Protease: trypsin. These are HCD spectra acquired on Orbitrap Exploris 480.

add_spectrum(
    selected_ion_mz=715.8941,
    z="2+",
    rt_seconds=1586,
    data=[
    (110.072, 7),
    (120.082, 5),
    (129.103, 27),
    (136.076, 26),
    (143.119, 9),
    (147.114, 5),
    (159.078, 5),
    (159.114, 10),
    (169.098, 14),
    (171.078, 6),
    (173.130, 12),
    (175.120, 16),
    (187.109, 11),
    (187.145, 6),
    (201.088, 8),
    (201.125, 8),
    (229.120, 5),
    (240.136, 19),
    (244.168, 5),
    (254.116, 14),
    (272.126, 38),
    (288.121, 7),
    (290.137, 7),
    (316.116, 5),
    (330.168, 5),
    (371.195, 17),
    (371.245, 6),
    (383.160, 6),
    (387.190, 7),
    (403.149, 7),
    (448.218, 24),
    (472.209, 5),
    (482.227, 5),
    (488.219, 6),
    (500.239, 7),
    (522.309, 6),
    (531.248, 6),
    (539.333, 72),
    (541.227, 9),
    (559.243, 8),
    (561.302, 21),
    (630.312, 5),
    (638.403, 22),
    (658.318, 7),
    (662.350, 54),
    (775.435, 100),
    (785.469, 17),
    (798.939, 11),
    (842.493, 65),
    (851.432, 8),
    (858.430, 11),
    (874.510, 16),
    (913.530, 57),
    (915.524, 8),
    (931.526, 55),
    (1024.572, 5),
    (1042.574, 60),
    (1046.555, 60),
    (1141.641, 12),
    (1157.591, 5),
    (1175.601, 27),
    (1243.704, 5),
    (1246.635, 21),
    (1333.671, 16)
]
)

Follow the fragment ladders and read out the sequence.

The neutral mass of the precursor (m/z 715.8941, 2+) is 1429.774 Da.

The y ladder begins at 19.018 (water plus a proton) and is read from the C-terminus:
y1 175.120: +156.102 = R
y3 371.245: +196.125 = a gap, perhaps P + V
y5 539.333: +168.088 = a gap, perhaps A + P
y6 638.403: +99.070 = V
y7 785.469: +147.066 = F
y8 842.493: +57.024 = G
y9 913.530: +71.037 = A
y10 1042.574: +129.044 = E
y11 1141.641: +99.067 = V
MH+ - last y ion: 289.14 = a gap, not read here

Starting from a proton (1.007), the b series reads from the N-terminus:
b? 290.137: +289.130 = a gap, not read here
b? 1157.591: +867.454 = a gap, not read here
What remains between the final b ion and the whole peptide (MH+, less water)? 255.18 = a gap, perhaps R + V

b 1157.591 plus y 371.245 differs from the neutral mass plus two protons by 97.05 = P
b 1157.591 plus y 175.120 differs from the neutral mass plus two protons by 99.08 = V

Partial sequence: [289.130]VEAGFV[168.088]PVR.

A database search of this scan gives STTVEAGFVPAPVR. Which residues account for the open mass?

- STT: calculated 289.127, observed 289.130
- PA: calculated 168.090, observed 168.088
The whole peptide comes to 1429.757 Da, against 1429.774 measured.

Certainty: 0.99
Peak assignments: y1 at 175.120, y3 at 371.245, y5 at 539.333, y6 at 638.403, y7 at 785.469, y8 at 842.493, y9 at 913.530, y10 at 1042.574, y11 at 1141.641, b3 at 290.137, b12 at 1157.591, y5-NH3 at 522.309, y10-H2O at 1024.572, b2-H2O at 171.078, b3-H2O at 272.126, b4-H2O at 371.195, b5-H2O at 500.239, int TVE at 330.168, imm F at 120.082
Further peaks fit a co-eluting peptide: VSAENGVLTISGER (2+, m/z 716.38): b2 at 187.109, b4 at 387.190, y4 at 448.218, y5 at 561.302, y6 at 662.350, y7 at 775.435, y8 at 874.510, y9 at 931.526